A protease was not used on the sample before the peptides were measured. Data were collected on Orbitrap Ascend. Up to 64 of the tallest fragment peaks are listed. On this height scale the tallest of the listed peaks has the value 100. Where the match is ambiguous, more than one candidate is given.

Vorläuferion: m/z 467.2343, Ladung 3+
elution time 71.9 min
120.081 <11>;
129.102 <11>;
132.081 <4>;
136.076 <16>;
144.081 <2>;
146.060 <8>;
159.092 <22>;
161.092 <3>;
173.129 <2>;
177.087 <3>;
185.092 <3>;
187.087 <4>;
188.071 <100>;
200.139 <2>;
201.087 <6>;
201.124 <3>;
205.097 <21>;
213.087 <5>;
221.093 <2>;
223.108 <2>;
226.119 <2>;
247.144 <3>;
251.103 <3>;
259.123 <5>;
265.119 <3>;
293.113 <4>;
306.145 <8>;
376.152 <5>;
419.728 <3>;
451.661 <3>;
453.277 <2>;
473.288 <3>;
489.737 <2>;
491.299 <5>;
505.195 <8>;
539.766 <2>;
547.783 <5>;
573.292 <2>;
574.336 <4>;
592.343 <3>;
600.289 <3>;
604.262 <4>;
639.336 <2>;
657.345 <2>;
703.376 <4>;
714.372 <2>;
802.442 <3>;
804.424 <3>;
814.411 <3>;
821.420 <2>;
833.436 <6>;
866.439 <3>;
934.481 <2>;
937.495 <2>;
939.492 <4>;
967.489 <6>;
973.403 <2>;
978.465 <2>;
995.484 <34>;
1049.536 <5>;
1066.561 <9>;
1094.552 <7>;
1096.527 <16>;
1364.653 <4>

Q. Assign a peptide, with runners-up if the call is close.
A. KAKYPDYEVTW (0.99)

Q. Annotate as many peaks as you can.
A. 205.097 [y_1], 306.145 [y_2], 200.139 [b_2], 491.299 [b_4], 703.376 [b_6], 866.439 [b_7], 995.484 [b_8], 1094.552 [b_9], 547.783 [b_9++], 187.087 [y_1-H2O], 473.288 [b_4-H2O], 978.465 [b_8-NH3], 489.737 [b_8-NH3++], 967.489 [a_8], 1066.561 [a_9], 376.152 [int. YPD], 505.195 [int. PDYE], 604.262 [int. PDYEV], 136.076 [Imm-Y], 159.092 [Imm-W]

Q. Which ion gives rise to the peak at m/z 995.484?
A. The peak at m/z 995.484 is the ion b_8, which here means the first 8 residues (KAKYPDYE), charge 1+.

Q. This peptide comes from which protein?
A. 14 kDa phosphohistidine phosphatase (PHPT1, Q9NRX4), residues 110 to 120.

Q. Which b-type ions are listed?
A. b2, b4, b6, b7, b8 and b9.